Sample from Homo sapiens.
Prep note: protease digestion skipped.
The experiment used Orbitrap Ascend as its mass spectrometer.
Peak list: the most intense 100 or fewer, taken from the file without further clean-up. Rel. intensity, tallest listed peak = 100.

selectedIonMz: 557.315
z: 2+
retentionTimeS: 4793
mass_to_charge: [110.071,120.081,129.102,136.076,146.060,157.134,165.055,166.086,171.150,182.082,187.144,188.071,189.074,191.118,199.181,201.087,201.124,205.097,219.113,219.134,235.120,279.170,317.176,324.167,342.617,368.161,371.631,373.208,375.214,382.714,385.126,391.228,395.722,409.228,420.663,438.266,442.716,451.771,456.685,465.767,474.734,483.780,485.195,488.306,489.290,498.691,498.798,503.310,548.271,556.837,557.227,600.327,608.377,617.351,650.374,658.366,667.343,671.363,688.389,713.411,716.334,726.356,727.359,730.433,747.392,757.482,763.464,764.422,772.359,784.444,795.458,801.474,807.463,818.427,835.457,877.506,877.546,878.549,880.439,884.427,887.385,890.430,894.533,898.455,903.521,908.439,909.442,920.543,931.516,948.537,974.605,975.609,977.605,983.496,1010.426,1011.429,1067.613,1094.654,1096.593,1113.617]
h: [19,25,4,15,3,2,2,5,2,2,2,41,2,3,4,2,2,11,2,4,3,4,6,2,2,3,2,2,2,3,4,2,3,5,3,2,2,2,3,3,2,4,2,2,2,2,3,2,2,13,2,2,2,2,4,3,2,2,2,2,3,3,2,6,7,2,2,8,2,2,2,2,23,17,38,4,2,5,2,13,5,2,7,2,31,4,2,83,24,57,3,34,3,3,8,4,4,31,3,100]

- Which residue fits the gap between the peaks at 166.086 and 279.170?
  The interval measures 113.084 and matches leucine or isoleucine (L/I), residue mass 113.084.

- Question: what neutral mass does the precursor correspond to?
  Neutral mass = 2 × (m/z − 1.00728) = 1112.615 Da.

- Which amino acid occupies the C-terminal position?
  Phenylalanine, written F.

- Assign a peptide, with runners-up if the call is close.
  {"FARKFNALF": "very high"}

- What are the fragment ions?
  1113.617 = p; 920.543 = a8; 948.537 = b8; 835.457 = b7; 120.081 = imm. F; 931.516 = b8-17; 807.463 = a7; 818.427 = b7-17; 764.422 = b6; 747.392 = b6-17; 317.176 = b5-17(2+); 166.086 = y1; 409.228 = b7-18(2+); 279.170 = y2; 483.780 = y8(2+); 650.374 = b5; 465.767 = b8-18(2+); 191.118 = a2; 382.714 = b6(2+); 219.113 = b2; 503.310 = b4; 375.214 = b3

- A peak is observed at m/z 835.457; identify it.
  m/z 835.457 is labelled b7, which refers to the first 7 residues (FARKFNA), charge 1+.

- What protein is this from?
  Clathrin heavy chain 1 (CLTC, Q00610), residues 364 to 372.

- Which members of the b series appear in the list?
  b2, b3, b4, b5, b6, b7 and b8.